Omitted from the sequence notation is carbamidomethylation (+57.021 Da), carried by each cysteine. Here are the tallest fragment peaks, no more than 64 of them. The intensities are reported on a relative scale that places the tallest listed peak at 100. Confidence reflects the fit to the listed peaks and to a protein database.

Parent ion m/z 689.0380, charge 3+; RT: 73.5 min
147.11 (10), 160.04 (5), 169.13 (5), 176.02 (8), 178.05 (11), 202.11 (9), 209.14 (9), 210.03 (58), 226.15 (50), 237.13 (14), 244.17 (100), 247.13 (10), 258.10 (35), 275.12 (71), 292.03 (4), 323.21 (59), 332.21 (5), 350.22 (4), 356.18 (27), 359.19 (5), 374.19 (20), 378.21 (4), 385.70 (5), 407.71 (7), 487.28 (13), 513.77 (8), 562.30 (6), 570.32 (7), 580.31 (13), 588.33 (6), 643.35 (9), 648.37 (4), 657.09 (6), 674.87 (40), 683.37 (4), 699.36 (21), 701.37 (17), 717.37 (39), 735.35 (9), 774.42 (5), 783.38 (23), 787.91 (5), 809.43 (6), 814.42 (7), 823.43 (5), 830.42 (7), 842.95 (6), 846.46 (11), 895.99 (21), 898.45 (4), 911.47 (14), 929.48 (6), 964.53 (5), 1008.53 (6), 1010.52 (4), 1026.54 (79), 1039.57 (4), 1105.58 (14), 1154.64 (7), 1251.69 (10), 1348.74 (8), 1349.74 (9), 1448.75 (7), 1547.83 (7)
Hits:
- HHVLTEPPKPVEWRDPK (99%)
Elemental formula: C95H145N27O25
Precursor error: +0.8 ppm
Share of listed intensity explained: 76%
Cleavages seen: 15 of 16
Marked peaks: 147.11 y(1); 209.14 HV-28 internal; 226.15 y(2)-18; 237.13 HV internal; 244.17 y(2); 247.13 a(2); 275.12 b(2); 323.21 PPK internal; 350.22 HVL internal; 356.18 b(3)-18; 359.19 y(3); 374.19 b(3); 407.71 b(7)^2+; 487.28 b(4); 513.77 y(8)^2+; 570.32 b(5)-18; 588.33 b(5); 643.35 y(16)^3+; 648.37 PPKPVE internal; 674.87 y(11)^2+; 683.37 precursor-17^3+; 699.36 b(6)-18; 701.37 y(5); 717.37 b(6); 783.38 PVEWRD internal; 814.42 b(7); 830.42 y(6); 846.46 y(14)^2+; 895.99 y(15)^2+; 911.47 b(8); 929.48 y(7); 964.53 y(16)^2+; 1008.53 y(8)-18; 1026.54 y(8); 1039.57 b(9); 1154.64 y(9); 1251.69 y(10); 1348.74 y(11); 1349.74 y(11) iso1

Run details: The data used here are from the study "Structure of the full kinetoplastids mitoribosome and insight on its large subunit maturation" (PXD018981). Species in the dataset: Leishmania tarentolae and Trypanosoma cruzi cruzi. The digest was prepared with trypsin. MS/MS on Q Exactive, fragmentation by HCD.